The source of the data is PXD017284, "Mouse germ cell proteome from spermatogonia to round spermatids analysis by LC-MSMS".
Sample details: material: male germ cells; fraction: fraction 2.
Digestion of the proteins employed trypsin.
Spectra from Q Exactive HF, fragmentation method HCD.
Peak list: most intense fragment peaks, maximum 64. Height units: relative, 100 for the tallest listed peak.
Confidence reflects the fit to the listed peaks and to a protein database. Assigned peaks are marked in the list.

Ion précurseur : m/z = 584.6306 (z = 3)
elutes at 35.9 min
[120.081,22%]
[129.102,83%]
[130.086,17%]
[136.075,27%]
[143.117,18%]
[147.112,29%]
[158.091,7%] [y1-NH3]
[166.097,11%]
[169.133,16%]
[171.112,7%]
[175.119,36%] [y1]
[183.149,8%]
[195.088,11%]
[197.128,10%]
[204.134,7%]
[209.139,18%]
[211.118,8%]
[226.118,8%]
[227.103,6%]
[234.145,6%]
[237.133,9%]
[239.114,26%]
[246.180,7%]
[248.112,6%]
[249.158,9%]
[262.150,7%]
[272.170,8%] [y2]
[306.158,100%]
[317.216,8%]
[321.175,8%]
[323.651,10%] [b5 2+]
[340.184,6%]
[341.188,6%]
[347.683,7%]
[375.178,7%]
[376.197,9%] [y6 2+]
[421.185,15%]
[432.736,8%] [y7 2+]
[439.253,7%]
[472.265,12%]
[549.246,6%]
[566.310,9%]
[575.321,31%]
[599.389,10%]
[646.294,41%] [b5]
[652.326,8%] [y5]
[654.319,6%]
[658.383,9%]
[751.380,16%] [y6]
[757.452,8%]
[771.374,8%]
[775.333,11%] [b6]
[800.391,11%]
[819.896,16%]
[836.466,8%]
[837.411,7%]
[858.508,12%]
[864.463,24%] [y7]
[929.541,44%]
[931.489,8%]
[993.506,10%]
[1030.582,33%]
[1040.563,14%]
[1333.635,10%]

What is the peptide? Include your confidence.
DRSWTELIVNHEPR
Reliability: very high